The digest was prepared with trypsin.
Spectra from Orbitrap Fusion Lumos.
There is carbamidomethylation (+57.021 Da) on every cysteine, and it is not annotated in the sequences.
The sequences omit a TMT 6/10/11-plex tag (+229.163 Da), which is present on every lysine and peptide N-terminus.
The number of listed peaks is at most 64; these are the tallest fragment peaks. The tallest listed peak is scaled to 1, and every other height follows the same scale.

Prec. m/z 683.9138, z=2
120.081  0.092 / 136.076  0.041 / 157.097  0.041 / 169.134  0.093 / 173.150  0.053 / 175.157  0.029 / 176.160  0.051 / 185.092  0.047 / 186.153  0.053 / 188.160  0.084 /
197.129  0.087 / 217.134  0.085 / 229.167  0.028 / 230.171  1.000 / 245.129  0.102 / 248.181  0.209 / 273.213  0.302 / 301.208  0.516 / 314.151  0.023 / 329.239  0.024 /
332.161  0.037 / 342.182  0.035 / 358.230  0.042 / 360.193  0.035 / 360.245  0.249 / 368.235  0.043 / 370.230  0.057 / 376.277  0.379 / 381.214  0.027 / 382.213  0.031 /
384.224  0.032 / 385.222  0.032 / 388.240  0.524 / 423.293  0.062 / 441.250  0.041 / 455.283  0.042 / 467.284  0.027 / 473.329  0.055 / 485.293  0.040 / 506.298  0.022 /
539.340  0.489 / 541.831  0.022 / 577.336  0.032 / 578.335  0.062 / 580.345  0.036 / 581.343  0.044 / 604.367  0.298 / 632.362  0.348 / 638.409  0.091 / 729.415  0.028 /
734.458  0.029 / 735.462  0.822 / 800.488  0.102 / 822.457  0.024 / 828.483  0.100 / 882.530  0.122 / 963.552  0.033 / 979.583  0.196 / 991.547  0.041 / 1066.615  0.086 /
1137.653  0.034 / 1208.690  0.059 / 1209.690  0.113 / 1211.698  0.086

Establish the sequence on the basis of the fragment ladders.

Precursor (2+) at m/z 683.9138: neutral mass 1365.813 Da.

The y ions, taken from the C-terminus, build up from water plus a proton (19.018):
y1 376.277: +357.259 = K(+229.16)
y2 539.340: +163.063 = Y
y3 638.409: +99.069 = V
y4 735.462: +97.053 = P
y5 882.530: +147.068 = F
y6 979.583: +97.053 = P
y7 1066.615: +87.032 = S
From the end of the y ladder to the whole peptide (MH+): 300.21 = A with the terminal +229.16

b series | from N-terminus | start H+ (1.007):
b1 301.208: +300.201 = A with the terminal +229.16
b2 388.240: +87.032 = S
b3 485.293: +97.053 = P
b4 632.362: +147.069 = F
b5 729.415: +97.053 = P
b6 828.483: +99.068 = V
b7 991.547: +163.064 = Y
Beyond the last b ion, up to the whole peptide (MH+, less water): 357.26 = K(+229.16)

Peptide: ASPFPVYK | calculated mass: 1365.806 Da.

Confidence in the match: high
Marked peaks: 376.277 -> y1 | 539.340 -> y2 | 638.409 -> y3 | 735.462 -> y4 | 368.235 -> y4^2+ | 882.530 -> y5 | 979.583 -> y6 | 1066.615 -> y7 | 301.208 -> b1 | 388.240 -> b2 | 485.293 -> b3 | 632.362 -> b4 | 729.415 -> b5 | 828.483 -> b6 | 991.547 -> b7 | 370.230 -> b2-H2O | 467.284 -> b3-H2O | 273.213 -> a1 | 360.245 -> a2 | 604.367 -> a4 | 800.488 -> a6 | 963.552 -> a7 | 157.097 -> internal SP-CO | 169.134 -> internal PV-CO | 185.092 -> internal SP | 197.129 -> internal PV | 217.134 -> internal PF-CO | 245.129 -> internal PF | 314.151 -> internal SPF-H2O | 332.161 -> internal SPF | 342.182 -> internal PFP | 360.193 -> internal PVY | 441.250 -> internal PFPV | 120.081 -> immonium F | 136.076 -> immonium Y | 230.171 -> intact tag